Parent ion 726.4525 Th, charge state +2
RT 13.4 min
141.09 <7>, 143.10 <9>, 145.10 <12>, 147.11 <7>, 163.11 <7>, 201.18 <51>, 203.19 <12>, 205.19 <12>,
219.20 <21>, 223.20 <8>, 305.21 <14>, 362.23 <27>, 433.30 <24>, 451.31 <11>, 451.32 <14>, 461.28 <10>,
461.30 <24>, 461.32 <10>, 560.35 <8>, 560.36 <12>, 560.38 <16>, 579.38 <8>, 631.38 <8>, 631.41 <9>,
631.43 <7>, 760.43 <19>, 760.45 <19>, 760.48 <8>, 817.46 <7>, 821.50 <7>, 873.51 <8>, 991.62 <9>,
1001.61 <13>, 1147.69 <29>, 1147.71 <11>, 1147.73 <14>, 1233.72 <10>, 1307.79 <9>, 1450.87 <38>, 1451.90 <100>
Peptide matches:
1) [+304.2054]-GVVAEIQK[+304.2054] (confidence 99%)
Mods: an iTRAQ 8-plex tag on the N-terminus and an iTRAQ 8-plex tag on K8
Chemical formula: C51[13C]14H114N16[15N]2O18
Calculated monoisotopic mass: 1450.8969 Da
Backbone bonds with an ion: 7 of 7
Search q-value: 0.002
Observed mass: 1450.890 Da
Stretches of unproven order: none
Peak assignments: 305.21 -> cleaved tag, 362.23 -> b(1), 433.30 -> a(2), 451.32 -> y(1), 461.30 -> b(2), 560.38 -> b(3), 579.38 -> y(2), 631.41 -> b(4), 760.45 -> b(5), 821.50 -> y(4), 991.62 -> y(6), 1001.61 -> b(7), 1451.90 -> prec

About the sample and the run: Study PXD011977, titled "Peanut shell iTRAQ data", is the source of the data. Taxon: Arachis hypogaea. Sample details: run type: fraction series; material: shell; extract: high-pH reversed-phase peptide fraction; itraq channels: mixed treatment conditions. Protease for the digest: trypsin. MS/MS acquired on TripleTOF 5600.